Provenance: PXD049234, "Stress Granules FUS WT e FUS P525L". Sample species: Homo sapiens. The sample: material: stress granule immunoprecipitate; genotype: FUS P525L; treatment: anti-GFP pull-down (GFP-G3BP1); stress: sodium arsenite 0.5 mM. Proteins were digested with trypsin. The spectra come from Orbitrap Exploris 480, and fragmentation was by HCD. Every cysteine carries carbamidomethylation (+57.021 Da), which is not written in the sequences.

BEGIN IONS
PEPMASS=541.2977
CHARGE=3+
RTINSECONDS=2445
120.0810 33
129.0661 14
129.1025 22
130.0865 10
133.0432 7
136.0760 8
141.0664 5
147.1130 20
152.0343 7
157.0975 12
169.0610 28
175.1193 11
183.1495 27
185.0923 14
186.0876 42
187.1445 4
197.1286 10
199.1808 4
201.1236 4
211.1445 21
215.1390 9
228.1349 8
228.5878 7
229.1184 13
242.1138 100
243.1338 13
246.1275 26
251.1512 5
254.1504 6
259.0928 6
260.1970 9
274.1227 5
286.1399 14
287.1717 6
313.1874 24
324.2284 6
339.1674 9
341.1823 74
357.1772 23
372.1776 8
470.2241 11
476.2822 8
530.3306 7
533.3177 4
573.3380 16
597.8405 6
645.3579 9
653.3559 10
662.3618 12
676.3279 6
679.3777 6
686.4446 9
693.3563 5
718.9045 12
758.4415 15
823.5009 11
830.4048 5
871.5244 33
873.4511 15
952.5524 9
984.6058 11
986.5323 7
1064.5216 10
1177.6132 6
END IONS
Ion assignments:
| m/z | ion |
|---|---|
| 147.1130 | y1 |
| 260.1970 | y2 |
| 187.1445 | y3(2+) |
| 686.4446 | y6 |
| 823.5009 | y7 |
| 952.5524 | y8 |
| 533.3177 | y9(2+) |
| 597.8405 | y10(2+) |
| 662.3618 | y11(2+) |
| 718.9045 | y12(2+) |
| 186.0876 | b2 |
| 129.1025 | y1-H2O |
| 130.0865 | y1-NH3 |
| 653.3559 | y11-H2O(2+) |
| 169.0610 | b2-NH3 |
| 372.1776 | int(IEE) |
Leading candidate: GQIEELEHLAEILK
Probability correct: 99%
Lower-ranked matches: none in contention
Mods: none | Elemental formula: C72H120N18O24 | Monoisotopic mass: 1620.8723 Da | Mass error: -0.6 ppm | Explained intensity: 24% | Backbone bonds with an ion: 10 of 13 | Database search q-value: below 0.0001 | Source protein: Protein fantom (RPGRIP1L, Q68CZ1) | Position in protein: 220-233 | Taxon: Homo sapiens